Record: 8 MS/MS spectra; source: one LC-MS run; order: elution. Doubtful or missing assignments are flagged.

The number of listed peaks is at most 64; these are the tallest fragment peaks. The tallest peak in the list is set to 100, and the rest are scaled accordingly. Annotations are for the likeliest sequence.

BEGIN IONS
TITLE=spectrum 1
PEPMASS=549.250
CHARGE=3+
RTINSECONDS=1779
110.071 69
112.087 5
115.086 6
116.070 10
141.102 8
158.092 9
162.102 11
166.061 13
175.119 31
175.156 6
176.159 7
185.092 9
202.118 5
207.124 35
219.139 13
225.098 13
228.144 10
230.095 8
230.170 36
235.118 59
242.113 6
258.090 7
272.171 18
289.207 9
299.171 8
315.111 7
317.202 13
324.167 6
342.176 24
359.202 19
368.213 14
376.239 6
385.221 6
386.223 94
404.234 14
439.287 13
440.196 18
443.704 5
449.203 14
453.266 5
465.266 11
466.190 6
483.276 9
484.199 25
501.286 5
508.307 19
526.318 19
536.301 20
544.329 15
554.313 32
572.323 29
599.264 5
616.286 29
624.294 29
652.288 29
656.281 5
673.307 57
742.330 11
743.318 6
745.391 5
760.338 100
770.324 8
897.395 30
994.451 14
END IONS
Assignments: 110.071 [immonium H]; 112.087 [immonium R-NH3]; 158.092 [y1-NH3]; 175.119 [y1]; 185.092 [internal-PS]; 207.124 [internal-PH-CO]; 225.098 [internal-HS]; 230.095 [internal-PC(+57.02)-CO]; 230.170 [whole tag]; 235.118 [internal-PH]; 242.113 [internal-SGP]; 258.090 [internal-PC(+57.02)]; 289.207 [a1]; 315.111 [internal-GPC(+57.02)]; 317.202 [b1]; 342.176 [y3-NH3]; 359.202 [y3]; 386.223 [b2-H3PO4]; 440.196 [y8-H2O^2+]; 443.704 [b6^2+]; 449.203 [y8^2+]; 466.190 [b2-H2O]; 483.276 [b3-H3PO4]; 484.199 [b2]; 554.313 [b4-H3PO4]; 599.264 [y5-NH3]; 616.286 [y5]; 624.294 [a4]; 652.288 [b4]; 656.281 [y6-NH3]; 673.307 [y6]; 742.330 [y7-H2O]; 743.318 [y7-NH3]; 760.338 [y7]; 897.395 [y8]; 994.451 [y9]
First choice: (+229.16)-SS(+79.97)PAPHSGPC(+57.02)PSR
ID confidence: confident
Protein: Proline-rich protein 5 (PRR5, P85299)
Taxon: Homo sapiens
Stretches of unproven order: P3-A4, P9-C10, P11-S12

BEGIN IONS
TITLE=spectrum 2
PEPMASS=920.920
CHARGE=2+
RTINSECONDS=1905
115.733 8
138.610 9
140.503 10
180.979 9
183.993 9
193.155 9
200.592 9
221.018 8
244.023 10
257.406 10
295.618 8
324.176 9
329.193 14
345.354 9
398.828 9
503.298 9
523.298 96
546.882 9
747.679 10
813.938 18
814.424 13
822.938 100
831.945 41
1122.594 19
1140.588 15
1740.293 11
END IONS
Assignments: 329.193 [y3]; 523.298 [y5]
First choice: (+229.16)-RGSSAAAS(+79.97)PGS(+79.97)PPPGR
ID confidence: unlikely
Other candidates: (+229.16)-RGSS(+79.97)AAASPGS(+79.97)PPPGR - unlikely; (+229.16)-RGS(+79.97)SAAASPGS(+79.97)PPPGR - unlikely
Localization is not certain.

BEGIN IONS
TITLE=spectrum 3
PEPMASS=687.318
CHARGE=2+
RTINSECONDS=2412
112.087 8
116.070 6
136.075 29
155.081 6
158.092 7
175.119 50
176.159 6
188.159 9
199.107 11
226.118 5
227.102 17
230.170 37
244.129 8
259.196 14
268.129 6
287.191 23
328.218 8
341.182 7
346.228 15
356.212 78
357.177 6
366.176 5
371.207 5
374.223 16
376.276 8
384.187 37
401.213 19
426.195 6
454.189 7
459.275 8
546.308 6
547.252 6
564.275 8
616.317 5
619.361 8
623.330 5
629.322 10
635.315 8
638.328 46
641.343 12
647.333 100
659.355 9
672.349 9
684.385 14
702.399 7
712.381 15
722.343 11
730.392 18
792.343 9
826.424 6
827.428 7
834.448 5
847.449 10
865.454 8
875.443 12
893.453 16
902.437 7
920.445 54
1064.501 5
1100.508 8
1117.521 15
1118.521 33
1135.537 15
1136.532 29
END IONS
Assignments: 112.087 [immonium R-NH3]; 136.075 [immonium Y]; 158.092 [y1-NH3]; 175.119 [y1]; 199.107 [internal-PT]; 227.102 [internal-PE]; 230.170 [whole tag]; 259.196 [a1]; 287.191 [b1]; 356.212 [b2-H3PO4]; 357.177 [internal-PTSA]; 384.187 [y3-NH3]; 401.213 [y3]; 426.195 [a2]; 454.189 [b2]; 547.252 [y4-NH3]; 564.275 [y4]; 635.315 [y5]; 638.328 [parent-H3PO4^2+]; 641.343 [b5-H3PO4]; 712.381 [b6-H3PO4]; 722.343 [y6]; 792.343 [b6-H2O]; 875.443 [b7-H3PO4]; 902.437 [y8-H2O]; 920.445 [y8]
First choice: (+229.16)-GS(+79.97)PTSAYPER
ID confidence: confident
Protein: Protein FAM83H (FAM83H, Q6ZRV2)
Taxon: Homo sapiens
Stretches of unproven order: P3-T4, P8-E9

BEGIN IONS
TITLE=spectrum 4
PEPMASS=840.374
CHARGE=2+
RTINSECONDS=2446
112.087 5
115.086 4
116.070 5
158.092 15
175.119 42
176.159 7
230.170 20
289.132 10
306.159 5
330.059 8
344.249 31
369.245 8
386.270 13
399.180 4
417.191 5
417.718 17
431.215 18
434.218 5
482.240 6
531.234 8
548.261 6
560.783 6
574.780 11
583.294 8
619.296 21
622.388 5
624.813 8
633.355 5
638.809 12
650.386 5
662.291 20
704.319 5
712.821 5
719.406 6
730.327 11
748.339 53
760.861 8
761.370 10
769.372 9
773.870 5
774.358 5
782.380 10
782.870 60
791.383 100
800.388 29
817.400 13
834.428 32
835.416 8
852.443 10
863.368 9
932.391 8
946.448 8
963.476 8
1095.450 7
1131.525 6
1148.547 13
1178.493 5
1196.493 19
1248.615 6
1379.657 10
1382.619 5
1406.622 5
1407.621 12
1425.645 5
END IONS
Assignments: 112.087 [immonium R-NH3]; 158.092 [y1-NH3]; 175.119 [y1]; 230.170 [whole tag]; 289.132 [y2-NH3]; 306.159 [y2]; 386.270 [b1]; 417.191 [y3-NH3]; 417.718 [b5-H3PO4^2+]; 434.218 [y3]; 482.240 [b6-H3PO4^2+]; 531.234 [b6^2+]; 548.261 [y4]; 574.780 [b8-H3PO4^2+]; 619.296 [y5]; 622.388 [a3]; 633.355 [b3-NH3]; 638.809 [b9-H3PO4^2+]; 650.386 [b3]; 704.319 [b10-H3PO4^2+]; 719.406 [b4-H3PO4]; 730.327 [y6-H2O]; 748.339 [y6]; 791.383 [parent-H3PO4^2+]; 834.428 [b5-H3PO4]; 863.368 [y7]; 932.391 [b5]; 963.476 [b6-H3PO4]; 1095.450 [y9-H3PO4]; 1148.547 [b8-H3PO4]; 1196.493 [y10-H3PO4]
First choice: (+229.16)-RTYS(+79.97)DEANQMR
ID confidence: confident
Protein: Rab11 family-interacting protein 5 (RAB11FIP5, Q9BXF6)
Taxon: Homo sapiens
Stretches of unproven order: T2-Y3

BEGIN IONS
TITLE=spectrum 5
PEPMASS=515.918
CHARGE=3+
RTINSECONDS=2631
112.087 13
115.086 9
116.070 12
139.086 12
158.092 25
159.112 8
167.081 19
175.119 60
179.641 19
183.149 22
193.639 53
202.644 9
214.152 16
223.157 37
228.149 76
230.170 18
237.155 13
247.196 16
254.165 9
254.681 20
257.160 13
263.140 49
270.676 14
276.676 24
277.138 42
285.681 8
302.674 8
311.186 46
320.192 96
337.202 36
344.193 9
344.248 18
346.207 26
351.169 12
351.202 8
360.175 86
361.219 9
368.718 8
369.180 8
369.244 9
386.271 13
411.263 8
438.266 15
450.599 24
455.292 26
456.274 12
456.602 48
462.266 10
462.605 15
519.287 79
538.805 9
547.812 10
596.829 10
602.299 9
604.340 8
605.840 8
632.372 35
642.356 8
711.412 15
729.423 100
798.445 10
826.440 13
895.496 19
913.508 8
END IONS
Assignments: 112.087 [immonium R-NH3]; 158.092 [y1-NH3]; 175.119 [y1]; 193.639 [b1^2+]; 228.149 [b2-H3PO4^2+]; 230.170 [whole tag]; 257.160 [y2-NH3]; 276.676 [b3-H3PO4^2+]; 277.138 [b2^2+]; 344.193 [y3-NH3]; 360.175 [b4-H3PO4^2+]; 361.219 [y3]; 386.271 [b1]; 455.292 [b2-H3PO4]; 462.266 [y4]; 519.287 [y5]; 632.372 [y6]; 711.412 [y7-H2O]; 729.423 [y7]; 798.445 [y8-H3PO4]; 895.496 [y9-H3PO4]
First choice: (+229.16)-RS(+79.97)PS(+79.97)PLGTSVR
ID confidence: confident
Protein: Pleckstrin homology-like domain family B member 2 (PHLDB2, Q86SQ0)
Taxon: Homo sapiens
Stretches of unproven order: P3-S4, S9-V10

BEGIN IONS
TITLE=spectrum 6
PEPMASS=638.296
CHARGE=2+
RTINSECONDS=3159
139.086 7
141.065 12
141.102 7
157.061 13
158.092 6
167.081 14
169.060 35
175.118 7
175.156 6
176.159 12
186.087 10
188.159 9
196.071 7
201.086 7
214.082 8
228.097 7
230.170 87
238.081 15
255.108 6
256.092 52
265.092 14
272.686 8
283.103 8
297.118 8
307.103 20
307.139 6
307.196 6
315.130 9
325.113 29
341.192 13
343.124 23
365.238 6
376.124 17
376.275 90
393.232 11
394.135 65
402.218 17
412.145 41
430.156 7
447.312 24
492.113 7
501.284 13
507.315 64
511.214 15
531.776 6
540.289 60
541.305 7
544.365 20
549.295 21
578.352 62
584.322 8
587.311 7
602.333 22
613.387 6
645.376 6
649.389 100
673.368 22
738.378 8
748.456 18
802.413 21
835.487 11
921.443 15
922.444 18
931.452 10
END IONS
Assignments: 169.060 [b2-H2O]; 230.170 [whole tag]; 256.092 [b3-H3PO4]; 343.124 [b4-H3PO4]; 376.275 [y1]; 430.156 [b5-H3PO4]; 507.315 [y2]; 578.352 [y3]; 649.389 [y4]; 748.456 [y5]; 835.487 [y6]
First choice: (+42.01)-SGS(+79.97)SSVAAMK(+229.16)
ID confidence: possible
Other candidates: (+42.01)-S(+79.97)GSSSVAAMK(+229.16) - possible; (+42.01)-SGSS(+79.97)SVAAMK(+229.16) - unlikely
Localization is not certain.
Protein: Guanine nucleotide-binding protein G(I)/G(S)/G(O) subunit gamma-5 (GNG5, P63218)
Taxon: Homo sapiens

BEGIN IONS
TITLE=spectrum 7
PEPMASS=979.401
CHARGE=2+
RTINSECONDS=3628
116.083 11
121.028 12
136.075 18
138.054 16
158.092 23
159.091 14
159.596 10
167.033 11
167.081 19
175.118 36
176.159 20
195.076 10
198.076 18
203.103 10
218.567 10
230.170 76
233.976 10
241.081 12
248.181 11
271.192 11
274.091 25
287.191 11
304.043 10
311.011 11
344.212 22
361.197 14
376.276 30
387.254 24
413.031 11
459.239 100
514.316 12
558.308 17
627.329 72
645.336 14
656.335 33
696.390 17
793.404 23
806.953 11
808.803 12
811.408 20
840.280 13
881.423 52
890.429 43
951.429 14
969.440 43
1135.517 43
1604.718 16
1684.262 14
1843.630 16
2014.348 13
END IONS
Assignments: 136.075 [immonium Y]; 158.092 [y1-NH3]; 159.091 [immonium W]; 175.118 [y1]; 230.170 [whole tag]; 287.191 [b1]; 344.212 [b2]; 361.197 [y2]; 459.239 [b3]; 558.308 [b4]; 627.329 [b5-H3PO4]; 951.429 [y8-H2O]; 969.440 [y8]; 1135.517 [y10-H3PO4]
First choice: (+229.16)-GGDVS(+79.97)PS(+79.97)PYSSSSWR
ID confidence: possible
Other candidates: (+229.16)-GGDVS(+79.97)PSPYSSSS(+79.97)WR - unlikely; (+229.16)-GGDVS(+79.97)PSPYS(+79.97)SSSWR - unlikely; (+229.16)-GGDVS(+79.97)PSPYSS(+79.97)SSWR - unlikely
Localization is not certain.

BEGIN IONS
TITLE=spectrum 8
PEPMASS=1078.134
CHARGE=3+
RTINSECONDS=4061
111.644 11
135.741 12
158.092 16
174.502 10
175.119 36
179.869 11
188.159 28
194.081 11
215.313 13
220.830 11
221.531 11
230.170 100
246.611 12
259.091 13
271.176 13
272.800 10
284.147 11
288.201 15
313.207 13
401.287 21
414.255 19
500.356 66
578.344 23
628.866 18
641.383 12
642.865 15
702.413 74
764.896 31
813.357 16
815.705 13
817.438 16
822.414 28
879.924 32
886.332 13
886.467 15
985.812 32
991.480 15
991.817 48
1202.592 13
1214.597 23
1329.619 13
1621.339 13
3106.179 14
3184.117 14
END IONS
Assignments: 158.092 [y1-NH3]; 175.119 [y1]; 230.170 [whole tag]; 271.176 [y2-NH3]; 288.201 [y2]; 401.287 [y3]; 500.356 [y4]; 702.413 [y6]; 817.438 [y7]; 886.467 [y8-H3PO4]
First choice: (+229.16)-M(+15.99)ENLK(+229.16)EEEDDDS(+79.97)STAS(+79.97)DSDVLIR
ID confidence: possible
Other candidates: (+229.16)-M(+15.99)ENLK(+229.16)EEEDDDSS(+79.97)TAS(+79.97)DSDVLIR - unlikely; (+229.16)-M(+15.99)ENLK(+229.16)EEEDDDSST(+79.97)AS(+79.97)DSDVLIR - unlikely
Localization is not certain.

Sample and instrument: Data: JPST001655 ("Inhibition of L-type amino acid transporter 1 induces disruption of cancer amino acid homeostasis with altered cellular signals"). Species sampled: Homo sapiens. Sample details: material: biliary tract cancer cells; strain: KKU-100; time: 30 min; extract: Fe(III)-IMAC phosphopeptide enrichment. The peptides result from digestion with trypsin. Instrument: Q Exactive.